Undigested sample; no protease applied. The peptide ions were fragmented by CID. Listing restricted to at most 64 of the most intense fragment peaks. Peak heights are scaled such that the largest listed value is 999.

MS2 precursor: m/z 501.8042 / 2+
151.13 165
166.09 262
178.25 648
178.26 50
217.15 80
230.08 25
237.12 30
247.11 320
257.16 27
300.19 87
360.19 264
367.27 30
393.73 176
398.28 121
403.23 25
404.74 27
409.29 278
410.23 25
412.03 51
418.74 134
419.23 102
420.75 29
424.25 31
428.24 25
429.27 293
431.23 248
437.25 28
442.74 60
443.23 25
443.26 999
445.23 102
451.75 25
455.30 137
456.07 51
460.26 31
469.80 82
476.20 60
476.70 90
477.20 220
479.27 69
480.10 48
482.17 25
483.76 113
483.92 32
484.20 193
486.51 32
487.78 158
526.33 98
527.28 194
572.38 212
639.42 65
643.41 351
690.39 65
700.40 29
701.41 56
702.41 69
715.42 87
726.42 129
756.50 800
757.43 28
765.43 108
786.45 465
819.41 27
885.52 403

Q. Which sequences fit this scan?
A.
- VM(ox)IAGKVAVV, 99%

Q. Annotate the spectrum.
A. 217.15 y2, 247.11 b2, 257.16 internal-AGK, 360.19 b3, 393.73 b8++, 398.28 internal-KVAV, 424.25 b5-CH4SO, 431.23 b4, 443.26 b9++, 469.80 p-CH4SO++, 572.38 y6, 643.41 y7, 715.42 b7, 756.50 y8, 786.45 b8, 885.52 b9

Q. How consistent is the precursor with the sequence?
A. The error is -0.5 ppm, given a calculated m/z of 501.8044.

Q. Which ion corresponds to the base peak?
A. The m/z 443.26 peak is b9++, meaning the first 9 residues (VMIAGKVAV), charge 2+.